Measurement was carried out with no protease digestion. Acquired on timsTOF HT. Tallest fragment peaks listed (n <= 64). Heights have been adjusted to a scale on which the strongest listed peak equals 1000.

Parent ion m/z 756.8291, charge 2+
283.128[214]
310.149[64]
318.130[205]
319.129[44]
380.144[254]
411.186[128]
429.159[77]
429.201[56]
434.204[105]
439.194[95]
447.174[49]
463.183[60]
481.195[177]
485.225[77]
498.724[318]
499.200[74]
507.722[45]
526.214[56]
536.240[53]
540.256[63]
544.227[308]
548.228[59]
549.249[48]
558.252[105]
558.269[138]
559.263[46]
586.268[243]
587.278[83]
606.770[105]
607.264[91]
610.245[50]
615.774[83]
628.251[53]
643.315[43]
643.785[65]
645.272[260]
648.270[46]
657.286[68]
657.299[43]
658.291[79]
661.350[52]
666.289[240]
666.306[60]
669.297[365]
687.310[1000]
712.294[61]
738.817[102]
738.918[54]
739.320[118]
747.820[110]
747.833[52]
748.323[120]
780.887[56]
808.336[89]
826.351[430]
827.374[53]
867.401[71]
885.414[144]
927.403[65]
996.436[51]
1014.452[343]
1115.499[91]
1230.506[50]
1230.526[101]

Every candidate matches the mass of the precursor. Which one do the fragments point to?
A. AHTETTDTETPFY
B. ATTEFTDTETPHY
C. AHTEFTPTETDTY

Final answer: C, AHTEFTPTETDTY.

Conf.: 99%
Annotation:
m/z 283.128: y2
m/z 310.149: b3
m/z 318.130: TDT internal
m/z 380.144: y3-H2O
m/z 429.201: TPTE internal
m/z 434.204: b8-H2O++
m/z 439.194: b4
m/z 447.174: TETD internal
m/z 481.195: y4-H2O
m/z 498.724: b9-H2O++
m/z 499.200: y4
m/z 507.722: b9++
m/z 544.227: PTETD internal
m/z 549.249: b10-H2O++
m/z 558.252: b10++
m/z 558.269: a5
m/z 586.268: b5
m/z 606.770: b11-H2O++
m/z 610.245: y5-H2O
m/z 615.774: b11++
m/z 628.251: y5
m/z 645.272: PTETDT internal
m/z 657.286: b12-H2O++
m/z 666.289: b12++
m/z 669.297: b6-H2O
m/z 687.310: b6
m/z 712.294: y12-H2O++
m/z 747.820: precursor-H2O++
m/z 748.323: precursor-NH3++
m/z 808.336: y7-H2O
m/z 826.351: y7
m/z 867.401: b8-H2O
m/z 885.414: b8
m/z 927.403: y8
m/z 996.436: b9-H2O
m/z 1014.452: b9
m/z 1115.499: b10
m/z 1230.526: b11